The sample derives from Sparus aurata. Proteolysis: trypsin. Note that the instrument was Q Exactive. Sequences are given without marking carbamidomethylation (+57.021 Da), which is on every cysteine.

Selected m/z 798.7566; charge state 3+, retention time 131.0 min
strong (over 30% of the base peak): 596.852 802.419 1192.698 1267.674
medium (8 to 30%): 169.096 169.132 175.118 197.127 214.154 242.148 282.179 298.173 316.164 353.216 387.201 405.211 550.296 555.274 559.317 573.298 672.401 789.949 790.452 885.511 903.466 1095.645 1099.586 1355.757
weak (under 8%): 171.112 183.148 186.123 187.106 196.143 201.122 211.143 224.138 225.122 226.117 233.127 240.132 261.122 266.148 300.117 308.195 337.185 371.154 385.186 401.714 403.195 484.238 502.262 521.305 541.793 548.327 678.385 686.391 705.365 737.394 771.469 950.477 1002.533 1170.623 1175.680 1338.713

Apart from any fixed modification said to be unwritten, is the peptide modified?
Modifications to report: none.

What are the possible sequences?
SDPALAPAFSVAPAPVTPSAQIMR
Probability: 99%

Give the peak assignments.
- 175.118: y1
- 705.365: y6
- 802.419: y7
- 401.714: y7²⁺
- 903.466: y8
- 1002.533: y9
- 1099.586: y10
- 550.296: y10²⁺
- 1170.623: y11
- 1267.674: y12
- 1338.713: y13
- 300.117: b3
- 371.154: b4
- 484.238: b5
- 555.274: b6
- 240.132: int. APA
- 266.148: int. PAP
- 282.179: int. PAL
- 298.173: int. PVT
- 316.164: int. PAF
- 337.185: int. APAP
- 353.216: int. PALA
- 387.201: int. APAF
- 403.195: int. PAFS
- 521.305: int. PALAPA
- 573.298: int. PAFSVA
Further peaks fit a co-eluting peptide: QIYPPINVLPSLSR/2 at m/z 798.96, with b2 242.148, b3 405.211, b4 502.262, y5 559.317, y6 672.401, y7 771.469, y8 885.511, y10 1095.645, y11 1192.698, y12 1355.757